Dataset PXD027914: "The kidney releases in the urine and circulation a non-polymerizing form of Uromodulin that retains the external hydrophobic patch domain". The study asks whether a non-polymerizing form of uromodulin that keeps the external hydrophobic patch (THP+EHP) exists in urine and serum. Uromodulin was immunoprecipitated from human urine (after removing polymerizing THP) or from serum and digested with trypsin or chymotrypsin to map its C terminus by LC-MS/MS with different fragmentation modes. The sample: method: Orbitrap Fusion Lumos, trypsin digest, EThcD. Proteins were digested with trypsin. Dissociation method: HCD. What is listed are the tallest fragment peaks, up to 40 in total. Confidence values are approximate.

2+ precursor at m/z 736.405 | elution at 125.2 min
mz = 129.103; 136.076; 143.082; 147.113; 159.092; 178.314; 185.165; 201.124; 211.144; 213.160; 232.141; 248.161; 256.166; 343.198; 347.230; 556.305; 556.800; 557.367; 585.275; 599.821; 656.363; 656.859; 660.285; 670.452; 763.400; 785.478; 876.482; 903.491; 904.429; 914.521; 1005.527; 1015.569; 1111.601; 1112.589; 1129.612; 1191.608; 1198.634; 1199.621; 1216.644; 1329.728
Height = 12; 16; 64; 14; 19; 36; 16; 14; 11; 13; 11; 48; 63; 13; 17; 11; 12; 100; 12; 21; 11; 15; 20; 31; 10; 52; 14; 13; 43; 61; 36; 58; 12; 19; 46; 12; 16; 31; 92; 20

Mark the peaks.
147.113 is y1; 248.161 is y2; 347.230 is y3; 557.367 is y5; 670.452 is y6; 785.478 is y7; 914.521 is y8; 1015.569 is y9; 1129.612 is y10; 1216.644 is y11; 1329.728 is y12; 143.082 is b1; 256.166 is b2; 343.198 is b3; 129.103 is y1-18; 1111.601 is y10-18; 1112.589 is y10-17; 556.305 is y10-18(2+); 556.800 is y10-17(2+); 1198.634 is y11-18; 1199.621 is y11-17; 599.821 is y11-18(2+); 656.363 is y12-18(2+); 656.859 is y12-17(2+); 185.165 is internal-LV-28; 201.124 is internal-LS; 211.144 is internal-LP; 213.160 is internal-LV

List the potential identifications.
(carb)-VLSNTEDLPLVTK
Conf.: 0.85

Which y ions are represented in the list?
y1, y2, y3, y5, y6, y7, y8, y9, y10, y11 and y12.

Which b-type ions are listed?
b1, b2 and b3.